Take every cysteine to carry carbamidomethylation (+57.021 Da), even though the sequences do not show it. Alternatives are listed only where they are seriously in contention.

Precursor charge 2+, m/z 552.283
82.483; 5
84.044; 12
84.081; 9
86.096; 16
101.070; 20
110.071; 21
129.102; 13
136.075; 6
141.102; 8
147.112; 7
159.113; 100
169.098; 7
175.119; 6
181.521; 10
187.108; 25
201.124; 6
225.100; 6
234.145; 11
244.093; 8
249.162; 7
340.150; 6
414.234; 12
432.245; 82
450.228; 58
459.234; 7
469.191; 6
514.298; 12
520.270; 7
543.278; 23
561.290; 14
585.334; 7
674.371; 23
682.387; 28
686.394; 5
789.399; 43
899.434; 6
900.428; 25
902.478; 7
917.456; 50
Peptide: SVQDLEPTSK
Match confidence: secure
Chemical formula: C46H78N12O19; Theoretical neutral mass: 1102.5506 Da; Matched intensity: 78%; Backbone bonds with an ion: 7 of 9; Protein: Nuclear factor NF7 (TGME49_248810, S8ES02); Position in protein: 337-346
Annotated peaks:
84.04	E-H2O immonium
84.08	K-NH3 immonium
86.10	L/I immonium
101.07	Q immonium
129.10	y1-H2O
147.11	y1
159.11	a2
169.10	b2-H2O
187.11	b2
234.15	y2
244.09	internal QD
414.23	y4-H2O
432.25	y4
450.23	y8-H2O++
459.23	y8++
543.28	b5
561.29	y5
674.37	y6
789.40	y7
900.43	y8-NH3
917.46	y8

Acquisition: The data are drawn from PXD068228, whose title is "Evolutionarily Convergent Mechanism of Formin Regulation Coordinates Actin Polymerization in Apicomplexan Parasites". Sample species: Toxoplasma gondii ME49. Experimental condition: strain: ME49; extract: in-gel tryptic digest. Proteins were subjected to digestion with trypsin. Data acquired on Orbitrap Eclipse.